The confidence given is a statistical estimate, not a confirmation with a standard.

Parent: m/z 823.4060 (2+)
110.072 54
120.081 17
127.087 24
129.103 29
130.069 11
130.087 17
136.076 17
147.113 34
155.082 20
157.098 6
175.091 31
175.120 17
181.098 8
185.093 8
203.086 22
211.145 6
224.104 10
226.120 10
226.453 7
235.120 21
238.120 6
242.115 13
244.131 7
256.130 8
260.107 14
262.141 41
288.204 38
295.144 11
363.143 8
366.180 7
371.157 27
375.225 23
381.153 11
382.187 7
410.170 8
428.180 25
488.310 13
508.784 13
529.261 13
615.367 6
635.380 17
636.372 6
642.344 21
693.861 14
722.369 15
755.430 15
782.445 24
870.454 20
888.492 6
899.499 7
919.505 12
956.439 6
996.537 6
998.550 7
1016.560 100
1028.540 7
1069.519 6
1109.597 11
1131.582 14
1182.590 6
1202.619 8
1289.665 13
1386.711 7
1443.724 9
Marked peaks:
mz,ion
147.113,y1
262.141,y2
375.225,y3
488.310,y4
635.380,y5
782.445,y6
919.505,y7
1016.560,y8
508.784,y8++
1131.582,y9
1202.619,y10
1289.665,y11
1386.711,y12
693.861,y12++
1443.724,y13
722.369,y13++
203.086,b2
260.107,b3
129.103,y1-H2O
130.087,y1-NH3
244.131,y2-H2O
998.550,y8-H2O
175.091,a2
127.087,GP-CO internal
155.082,GP internal
157.098,PS-CO internal
185.093,PS internal
224.104,GPS-H2O internal
226.120,AGP internal
235.120,PH internal
238.120,PSA-H2O internal
242.115,GPS internal
256.130,PSA internal
295.144,FF internal
371.157,PSAD internal
382.187,PHF internal
529.261,PHFF internal
642.344,PHFFL internal
755.430,PHFFLL internal
110.072,imm. H
120.081,imm. F
Sequence: MAGPSADPHFFLLDK [secure]
Modifications: none; Elemental formula: C76H112N18O21S; Bonds covered: 13 of 14

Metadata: The peptides result from digestion with trypsin. The spectra were recorded with HCD fragmentation.